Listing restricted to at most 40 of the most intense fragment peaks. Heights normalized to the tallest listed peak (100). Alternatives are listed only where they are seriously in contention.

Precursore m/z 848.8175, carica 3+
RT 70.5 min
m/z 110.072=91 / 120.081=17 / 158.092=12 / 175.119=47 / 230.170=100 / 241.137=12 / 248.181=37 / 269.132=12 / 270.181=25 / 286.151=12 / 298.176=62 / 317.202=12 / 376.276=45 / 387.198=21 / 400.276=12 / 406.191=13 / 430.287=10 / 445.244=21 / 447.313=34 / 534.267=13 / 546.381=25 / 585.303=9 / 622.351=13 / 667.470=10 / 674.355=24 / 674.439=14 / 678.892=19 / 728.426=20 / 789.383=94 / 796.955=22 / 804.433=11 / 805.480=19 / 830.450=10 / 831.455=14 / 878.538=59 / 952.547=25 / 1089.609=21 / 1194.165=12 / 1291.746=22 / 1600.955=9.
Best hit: [TMT6plex]-SLEDDPK[TMT6plex]LVHFMQVAK[TMT6plex]
Certainty: 99%
Also possible: n/a
PTMs: a TMT 6/10/11-plex tag on the N-terminus, a TMT 6/10/11-plex tag on K7 and a TMT 6/10/11-plex tag on K16
Chemical formula: C107[13C]12H193N24[15N]3O31S
Theoretical neutral mass: 2543.4390 Da
Bonds covered: 13 of 15
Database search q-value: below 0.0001
Observed mass: 2543.431 Da
Fragment assignments: 110.072 [imm(H)], 120.081 [imm(F)], 230.170 [cleaved tag], 317.202 [b1], 376.276 [y1], 430.287 [b2], 447.313 [y2], 546.381 [y3], 622.351 [b7(2+)], 667.470 [internal-PK[TMT6plex]LV], 674.355 [b4], 674.439 [y4], 678.892 [b8(2+)], 728.426 [b9(2+)], 789.383 [b5], 796.955 [b10(2+)], 805.480 [y5], 878.538 [y11(2+)], 952.547 [y6], 1089.609 [y7]

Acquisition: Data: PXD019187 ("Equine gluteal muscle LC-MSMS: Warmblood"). Species: Equus caballus. Snap-frozen gluteal muscle in RIPA buffer; FASP trypsin digest; C18 desalting; TMT10 labelling, pooled; OFFGEL fractionation into 12 fractions; EASY-nLC 1200 C18 nano-LC; Q Exactive HF-X, top 20 HCD. Experimental condition: strain: Warmblood; material: gluteus medius muscle; mixed groups: myofibrillar myopathy and control horses in one TMT10 set; extract: RIPA buffer protein extract, tryptic peptides. The digesting enzyme was trypsin.